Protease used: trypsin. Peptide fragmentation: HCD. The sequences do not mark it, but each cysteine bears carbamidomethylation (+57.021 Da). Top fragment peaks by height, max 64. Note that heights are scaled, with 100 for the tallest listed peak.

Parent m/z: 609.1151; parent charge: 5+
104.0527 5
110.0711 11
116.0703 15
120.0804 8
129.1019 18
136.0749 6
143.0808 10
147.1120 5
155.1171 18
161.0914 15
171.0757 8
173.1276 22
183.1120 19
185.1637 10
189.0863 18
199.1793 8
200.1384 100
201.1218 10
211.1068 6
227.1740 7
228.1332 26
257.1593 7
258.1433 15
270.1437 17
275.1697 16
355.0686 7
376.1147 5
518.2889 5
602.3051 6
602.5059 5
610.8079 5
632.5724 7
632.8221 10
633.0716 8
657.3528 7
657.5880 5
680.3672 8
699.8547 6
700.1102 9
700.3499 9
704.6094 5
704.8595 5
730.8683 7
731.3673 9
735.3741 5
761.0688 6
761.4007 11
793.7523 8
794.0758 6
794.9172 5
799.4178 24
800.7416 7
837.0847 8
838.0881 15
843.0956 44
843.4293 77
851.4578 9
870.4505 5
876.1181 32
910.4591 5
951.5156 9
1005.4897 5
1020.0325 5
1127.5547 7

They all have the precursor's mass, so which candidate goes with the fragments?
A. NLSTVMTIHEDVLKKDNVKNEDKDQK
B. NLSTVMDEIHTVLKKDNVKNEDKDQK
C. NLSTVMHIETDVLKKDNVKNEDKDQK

Which one? B, NLSTVMDEIHTVLKKDNVKNEDKDQK. Matched ions (b and y): 10 for A, 14 for B and 10 for C.

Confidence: 0.99
Interpreted peaks: 147.1120 -> y1, 275.1697 -> y2, 518.2889 -> y4, 730.8683 -> y12++, 794.9172 -> y13++, 851.4578 -> y14++, 951.5156 -> y16++, 1020.0325 -> y17++, 680.3672 -> y17+++, 761.0688 -> y19+++, 799.4178 -> y20+++, 843.0956 -> y21+++, 876.1181 -> y22+++, 228.1332 -> b2, 129.1019 -> y1-H2O, 257.1593 -> y2-H2O, 258.1433 -> y2-NH3, 211.1068 -> b2-NH3, 200.1384 -> a2, 161.0914 -> internal ST-CO, 171.0757 -> internal ST-H2O, 173.1276 -> internal LS-CO, 183.1120 -> internal LS-H2O, 189.0863 -> internal ST, 201.1218 -> internal LS, 376.1147 -> internal MDE, 104.0527 -> imm. M, 110.0711 -> imm. H, 731.3673 -> y12++ iso1, 761.4007 -> y19+++ iso1, 843.4293 -> y21+++ iso1